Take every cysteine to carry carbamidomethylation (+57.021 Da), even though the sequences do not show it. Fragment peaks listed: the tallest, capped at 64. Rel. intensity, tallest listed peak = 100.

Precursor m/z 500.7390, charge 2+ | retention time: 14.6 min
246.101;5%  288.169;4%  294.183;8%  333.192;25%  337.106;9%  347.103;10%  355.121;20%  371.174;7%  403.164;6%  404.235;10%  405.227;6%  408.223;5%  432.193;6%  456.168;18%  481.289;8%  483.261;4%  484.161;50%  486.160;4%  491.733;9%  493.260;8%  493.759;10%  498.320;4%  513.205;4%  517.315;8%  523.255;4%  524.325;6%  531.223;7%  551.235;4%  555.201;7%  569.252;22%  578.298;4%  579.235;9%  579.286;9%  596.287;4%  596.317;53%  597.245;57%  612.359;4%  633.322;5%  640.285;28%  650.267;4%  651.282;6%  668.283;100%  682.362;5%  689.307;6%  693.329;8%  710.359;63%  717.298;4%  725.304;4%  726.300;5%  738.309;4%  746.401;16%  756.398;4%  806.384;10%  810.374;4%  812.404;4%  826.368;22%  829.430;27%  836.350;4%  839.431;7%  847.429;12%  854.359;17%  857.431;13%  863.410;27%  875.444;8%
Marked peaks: 333.192 [y2 +WK] | 404.235 [y3 +A] | 517.315 [y4 +I] | 806.384 [y6 +CE] | 863.410 [y7 +G] | 355.121 [b3 +HGC] | 484.161 [b4 +E] | 597.245 [b5 +I] | 668.283 [b6 +A] | 854.359 [b7 +W] | 337.106 [b3-H2O] | 579.235 [b5-H2O] | 650.267 [b6-H2O] | 836.350 [b7-H2O] | 456.168 [a4] | 569.252 [a5] | 640.285 [a6] | 826.368 [a7] | 491.733 [prec-H2O^2] | 347.103 [internal GCE] | 403.164 [internal CEI]
Rank 1: HGCEIAWK
Assignment confidence: 99%
Competing matches: none in contention
Modified residues: only the fixed ones
Calculated monoisotopic mass: 999.4596 Da
Backbone bonds with an ion: 7 of 7
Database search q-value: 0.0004
Residues whose order the peaks leave open: none

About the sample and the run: In terms of species, the sample is from Adineta vaga. Conditions of this sample: material: whole animal soluble protein extract. Protein digestion was performed with trypsin. Mass spectrometer: timsTOF Pro.